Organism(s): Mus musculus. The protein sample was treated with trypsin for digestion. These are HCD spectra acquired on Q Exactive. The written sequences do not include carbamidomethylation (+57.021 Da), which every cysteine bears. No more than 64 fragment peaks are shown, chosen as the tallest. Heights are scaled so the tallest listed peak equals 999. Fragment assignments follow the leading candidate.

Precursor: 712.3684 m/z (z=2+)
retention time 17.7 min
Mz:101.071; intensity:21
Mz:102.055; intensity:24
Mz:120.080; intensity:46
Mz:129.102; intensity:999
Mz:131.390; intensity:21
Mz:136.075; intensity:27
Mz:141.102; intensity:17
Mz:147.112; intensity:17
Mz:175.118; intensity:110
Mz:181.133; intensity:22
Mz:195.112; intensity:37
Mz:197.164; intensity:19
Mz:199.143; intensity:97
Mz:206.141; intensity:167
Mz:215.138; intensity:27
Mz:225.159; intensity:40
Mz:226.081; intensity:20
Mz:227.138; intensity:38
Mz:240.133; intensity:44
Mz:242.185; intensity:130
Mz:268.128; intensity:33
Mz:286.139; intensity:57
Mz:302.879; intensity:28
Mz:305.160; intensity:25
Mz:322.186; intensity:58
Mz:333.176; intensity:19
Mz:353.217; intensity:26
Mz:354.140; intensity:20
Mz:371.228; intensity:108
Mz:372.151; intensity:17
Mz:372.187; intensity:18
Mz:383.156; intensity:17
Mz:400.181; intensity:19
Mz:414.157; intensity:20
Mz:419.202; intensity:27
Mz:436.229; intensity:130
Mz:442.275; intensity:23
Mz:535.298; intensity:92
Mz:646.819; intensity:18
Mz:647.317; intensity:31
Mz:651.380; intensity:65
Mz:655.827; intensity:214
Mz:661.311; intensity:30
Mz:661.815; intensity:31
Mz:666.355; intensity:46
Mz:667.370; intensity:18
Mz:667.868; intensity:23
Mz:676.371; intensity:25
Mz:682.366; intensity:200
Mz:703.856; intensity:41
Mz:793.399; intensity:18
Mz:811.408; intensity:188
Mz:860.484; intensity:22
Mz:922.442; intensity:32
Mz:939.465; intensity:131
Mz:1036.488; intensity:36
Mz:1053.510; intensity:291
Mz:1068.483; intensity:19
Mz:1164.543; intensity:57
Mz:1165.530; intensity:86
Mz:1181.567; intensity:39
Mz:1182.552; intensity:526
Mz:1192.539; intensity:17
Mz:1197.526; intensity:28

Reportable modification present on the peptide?
Nope.

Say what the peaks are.
y1 +R = 175.118; y2 +F = 322.186; y3 +N = 436.229; y4 +V = 535.298; y5 +F = 682.366; y6 +E = 811.408; y7 +Q = 939.465; y8 +N = 1053.510; y9 +E = 1182.552; y10++ +K = 655.827; b2 +LK = 242.185; b3 +E = 371.228; y2-NH3 = 305.160; y3-NH3 = 419.202; y5-NH3++ = 333.176; y6-H2O = 793.399; y7-NH3 = 922.442; y8-NH3 = 1036.488; y9-H2O = 1164.543; y9-NH3 = 1165.530; y10-H2O++ = 646.819; y10-NH3++ = 647.317; b2-NH3 = 225.159; b3-H2O = 353.217; p-NH3++ = 703.856; internal-ENQ-H2O = 354.140; internal-ENQ = 372.151; internal-KEN = 372.187; imm Q = 101.071; imm E = 102.055; imm F = 120.080

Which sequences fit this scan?
LKENQEFVNFR, 0.99

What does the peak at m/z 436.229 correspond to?
m/z 436.229 is identified as y3, representing the last 3 residues (NFR), charge 1+.

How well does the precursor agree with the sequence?
The calculated m/z comes out at 712.3701, for an error of -2.3 ppm.